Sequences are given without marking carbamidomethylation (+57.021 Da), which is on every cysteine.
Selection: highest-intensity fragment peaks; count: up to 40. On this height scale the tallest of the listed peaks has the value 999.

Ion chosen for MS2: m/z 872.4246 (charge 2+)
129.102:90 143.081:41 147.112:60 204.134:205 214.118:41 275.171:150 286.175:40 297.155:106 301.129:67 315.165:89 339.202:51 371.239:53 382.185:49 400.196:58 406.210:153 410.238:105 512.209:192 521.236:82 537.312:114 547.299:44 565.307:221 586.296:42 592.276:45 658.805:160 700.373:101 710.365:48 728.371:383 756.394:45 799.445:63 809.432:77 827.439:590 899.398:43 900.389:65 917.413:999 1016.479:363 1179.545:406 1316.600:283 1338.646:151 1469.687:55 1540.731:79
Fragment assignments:
| m/z | ion |
|---|---|
| 147.112 | y1 +K |
| 204.134 | y2 +G |
| 275.171 | y3 +A |
| 406.210 | y4 +M |
| 521.236 | y5 +D |
| 592.276 | y6 +A |
| 917.413 | y9 +PNN |
| 1016.479 | y10 +V |
| 1179.545 | y11 +Y |
| 1316.600 | y12 +H |
| 658.805 | y12(2+) |
| 143.081 | b2 +AA |
| 214.118 | b3 +A |
| 315.165 | b4 +T |
| 565.307 | b6 +LH |
| 728.371 | b7 +Y |
| 827.439 | b8 +V |
| 1338.646 | b13 |
| 1469.687 | b14 +M |
| 1540.731 | b15 +A |
| 129.102 | y1-H2O |
| 899.398 | y9-H2O |
| 900.389 | y9-NH3 |
| 297.155 | b4-H2O |
| 410.238 | b5-H2O |
| 547.299 | b6-H2O |
| 710.365 | b7-H2O |
| 809.432 | b8-H2O |
| 537.312 | a6 |
| 700.373 | a7 |
| 799.445 | a8 |
| 286.175 | internal ATL |
| 301.129 | internal HY |
| 400.196 | internal HYV |
| 512.209 | internal PNNAD |
Peptide: AAATLHYVPNNADMAGK
Confidence: very high, 99%
PTMs: none | Molecular formula: C75H118N22O24S | Bonds covered: 13 of 16 | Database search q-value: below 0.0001 | Residues the ladder does not order: P9-N11

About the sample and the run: The sample was taken from Sordaria macrospora. Protease: trypsin.